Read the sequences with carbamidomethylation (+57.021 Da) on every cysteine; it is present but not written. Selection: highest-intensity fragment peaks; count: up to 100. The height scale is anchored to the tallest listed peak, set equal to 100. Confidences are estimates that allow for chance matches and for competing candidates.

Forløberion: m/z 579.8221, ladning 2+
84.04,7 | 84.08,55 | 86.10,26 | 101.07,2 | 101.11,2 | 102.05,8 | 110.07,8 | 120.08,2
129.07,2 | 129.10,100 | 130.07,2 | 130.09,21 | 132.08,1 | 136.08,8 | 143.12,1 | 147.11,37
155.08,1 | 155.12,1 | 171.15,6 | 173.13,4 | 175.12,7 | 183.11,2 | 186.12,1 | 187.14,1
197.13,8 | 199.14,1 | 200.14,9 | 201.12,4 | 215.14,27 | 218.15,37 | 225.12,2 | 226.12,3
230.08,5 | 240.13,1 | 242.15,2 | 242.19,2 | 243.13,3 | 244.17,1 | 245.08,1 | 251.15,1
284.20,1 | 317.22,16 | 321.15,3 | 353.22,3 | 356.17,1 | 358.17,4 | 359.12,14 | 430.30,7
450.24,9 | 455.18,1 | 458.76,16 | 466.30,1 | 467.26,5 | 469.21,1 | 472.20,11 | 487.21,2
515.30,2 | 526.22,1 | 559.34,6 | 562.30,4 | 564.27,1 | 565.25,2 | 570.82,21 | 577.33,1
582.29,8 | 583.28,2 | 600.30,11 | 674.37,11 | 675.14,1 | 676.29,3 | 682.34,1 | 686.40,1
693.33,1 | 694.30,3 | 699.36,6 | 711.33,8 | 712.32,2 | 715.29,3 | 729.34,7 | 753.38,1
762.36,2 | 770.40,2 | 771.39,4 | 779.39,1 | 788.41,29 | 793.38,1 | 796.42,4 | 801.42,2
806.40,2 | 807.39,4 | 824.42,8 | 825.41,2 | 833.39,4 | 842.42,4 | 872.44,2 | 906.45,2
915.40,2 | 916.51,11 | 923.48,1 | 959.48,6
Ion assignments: 147.11 [y1+ +K]; 218.15 [y2+ +A]; 317.22 [y3+ +V]; 430.30 [y4+ +I]; 559.34 [y5+ +E]; 674.37 [y6+ +D]; 788.41 [y7+ +N]; 916.51 [y8+ +K]; 458.76 [y8++]; 515.30 [y9++ +L]; 243.13 [b2+ +EL]; 600.30 [b5+ +KND]; 729.34 [b6+ +E]; 842.42 [b7+ +I]; 129.10 [y1-H2O+]; 130.09 [y1-NH3+]; 200.14 [y2-H2O+]; 201.12 [y2-NH3+]; 770.40 [y7-H2O+]; 771.39 [y7-NH3+]; 450.24 [y8-NH3++]; 225.12 [b2-H2O+]; 353.22 [b3-H2O+]; 467.26 [b4-H2O+]; 582.29 [b5-H2O+]; 583.28 [b5-NH3+]; 711.33 [b6-H2O+]; 356.17 [b6-H2O++]; 824.42 [b7-H2O+]; 923.48 [b8-H2O+]; 102.05 [a1+]; 215.14 [a2+]; 570.82 [precursor-H2O++]; 230.08 [int. ND]; 242.19 [int. LK]; 245.08 [int. DE]; 284.20 [int. IVA]; 359.12 [int. NDE]; 472.20 [int. NDEI]; 487.21 [int. KNDE]; 84.04 [immonium E-H2O]; 84.08 [immonium K-NH3]; 86.10 [immonium L/I]; 101.11 [immonium K]
Assignment: ELKNDEIVAK
Certainty: very strong, 99%
Lower-ranked matches: n/a
Modifications: none; Chemical formula: C50H87N13O18; Protein match: Uncharacterized protein (MEDL_68488, A0A8S3VIT4); Position in protein: 111-120; Taxon: Mytilus edulis; Measured neutral mass: 1157.630 Da

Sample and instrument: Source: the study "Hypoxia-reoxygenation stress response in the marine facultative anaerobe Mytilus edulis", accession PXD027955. The material is from Mytilus edulis. Recorded for this sample: material: digestive gland mitochondria; extract: phosphoprotein enrichment; treatment: hypoxia-reoxygenation (10 min anoxia, 15 min reoxygenation). Digested with trypsin. Measured on Q Exactive.